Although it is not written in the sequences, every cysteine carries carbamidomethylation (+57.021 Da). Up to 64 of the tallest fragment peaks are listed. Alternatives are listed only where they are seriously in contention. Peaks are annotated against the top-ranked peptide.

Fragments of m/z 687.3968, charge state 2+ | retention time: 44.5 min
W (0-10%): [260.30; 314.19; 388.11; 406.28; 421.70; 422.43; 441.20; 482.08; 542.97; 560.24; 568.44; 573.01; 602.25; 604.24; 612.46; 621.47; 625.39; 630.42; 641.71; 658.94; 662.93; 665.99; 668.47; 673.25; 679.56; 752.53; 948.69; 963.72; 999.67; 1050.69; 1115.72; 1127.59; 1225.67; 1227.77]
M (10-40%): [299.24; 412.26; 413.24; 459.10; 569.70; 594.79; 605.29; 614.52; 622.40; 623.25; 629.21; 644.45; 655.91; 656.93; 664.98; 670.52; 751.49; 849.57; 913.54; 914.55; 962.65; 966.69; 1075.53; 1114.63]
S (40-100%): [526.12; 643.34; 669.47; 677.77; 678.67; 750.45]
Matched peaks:
| m/z | ion |
|---|---|
| 260.30 | y2 +LK |
| 625.39 | y5 +LHD |
| 849.57 | y7 +SH |
| 962.65 | y8 +I |
| 482.08 | y8(2+) |
| 1075.53 | y9 +L |
| 594.79 | y10(2+) +L |
| 299.24 | b3 +NAL |
| 412.26 | b4 +L |
| 612.46 | b6 +IS |
| 999.67 | b9 +HLH |
| 1114.63 | b10 +D |
| 1227.77 | b11 +L |
| 614.52 | b11(2+) |
| 963.72 | y8+i |
| 1115.72 | b10+i |
First choice: NALLISHLHDLK (prob. 99%)
Molecular formula: C62H104N18O17 | Theoretical neutral mass: 1372.7827 Da | Precursor mass error: -2.6 ppm | Explained intensity: 20% | Cleavages seen: 9 of 11 | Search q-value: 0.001 | Source protein: Cell division control protein 11 (CDC11, P32458) | Position in protein: 269-280 | Precursor neutral mass: 1372.779 Da

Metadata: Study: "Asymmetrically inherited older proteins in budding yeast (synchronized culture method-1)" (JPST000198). The sample derives from Saccharomyces cerevisiae. Recorded for this sample: material: mother cells; treatment: alpha-factor synchronization; time: one cell cycle after G1 release; fraction: fraction 15. The proteins underwent trypsin digestion. The experiment used LTQ Orbitrap as its mass spectrometer. Fragment m/z values are accurate only to about 0.5.